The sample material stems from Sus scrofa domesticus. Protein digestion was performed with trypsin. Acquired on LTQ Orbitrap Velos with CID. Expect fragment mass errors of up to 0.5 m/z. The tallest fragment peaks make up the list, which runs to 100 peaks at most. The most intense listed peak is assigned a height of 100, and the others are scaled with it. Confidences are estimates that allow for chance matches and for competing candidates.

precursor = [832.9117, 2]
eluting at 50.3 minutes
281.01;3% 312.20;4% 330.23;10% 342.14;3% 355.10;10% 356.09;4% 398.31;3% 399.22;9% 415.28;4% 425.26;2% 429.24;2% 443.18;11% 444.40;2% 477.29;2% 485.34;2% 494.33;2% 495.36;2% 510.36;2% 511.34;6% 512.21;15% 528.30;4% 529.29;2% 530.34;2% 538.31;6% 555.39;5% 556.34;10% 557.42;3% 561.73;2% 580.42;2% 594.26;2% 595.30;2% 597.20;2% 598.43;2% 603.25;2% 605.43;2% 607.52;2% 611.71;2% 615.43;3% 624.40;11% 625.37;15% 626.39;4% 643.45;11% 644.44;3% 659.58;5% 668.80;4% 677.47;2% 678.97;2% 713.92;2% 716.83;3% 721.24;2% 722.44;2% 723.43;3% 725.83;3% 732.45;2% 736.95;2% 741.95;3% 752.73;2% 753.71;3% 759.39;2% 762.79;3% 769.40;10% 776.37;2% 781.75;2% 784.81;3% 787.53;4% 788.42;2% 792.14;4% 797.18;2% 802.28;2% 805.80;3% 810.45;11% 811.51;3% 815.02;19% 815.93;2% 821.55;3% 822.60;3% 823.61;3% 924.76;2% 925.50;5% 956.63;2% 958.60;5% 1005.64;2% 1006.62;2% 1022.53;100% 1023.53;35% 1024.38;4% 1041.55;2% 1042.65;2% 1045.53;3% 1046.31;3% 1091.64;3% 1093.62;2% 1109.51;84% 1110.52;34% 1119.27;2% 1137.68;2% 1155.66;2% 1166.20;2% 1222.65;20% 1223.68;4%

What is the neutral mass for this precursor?
Take the m/z, subtract 1.00728, multiply what remains by 2, and you get 1663.809 Da.

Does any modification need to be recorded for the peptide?
Yes. What should be reported: oxidation on M13.

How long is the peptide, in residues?
Length: 15 residues.

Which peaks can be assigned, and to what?
312.20 = b3-H2O, 330.23 = b3, 415.28 = a4, 443.18 = b4, 510.36 = y4, 512.21 = y9^2, 538.31 = b5-H2O, 556.34 = b5, 557.42 = b5+i, 615.43 = a6, 624.40 = y5, 625.37 = b6-H2O, 626.39 = b6-H2O+i, 643.45 = b6, 644.44 = b6+i, 722.44 = b7-H2O, 723.43 = y6, 810.45 = y7, 811.51 = y7+i, 925.50 = y8, 1022.53 = y9, 1023.53 = y9+i, 1041.55 = b10, 1091.64 = y10-H2O, 1109.51 = y10, 1110.52 = y10+i, 1137.68 = b11-H2O, 1155.66 = b11, 1222.65 = y11, 1223.68 = y11+i

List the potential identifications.
1. ITDLLSPDSVNSM[Oxidation]TR	almost certain, 99%

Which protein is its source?
Serpin B6 (SERPINB6, A0A286ZRF3), residues 171 to 185 (other genes whose proteins hold it: 18).

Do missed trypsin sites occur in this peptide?
None.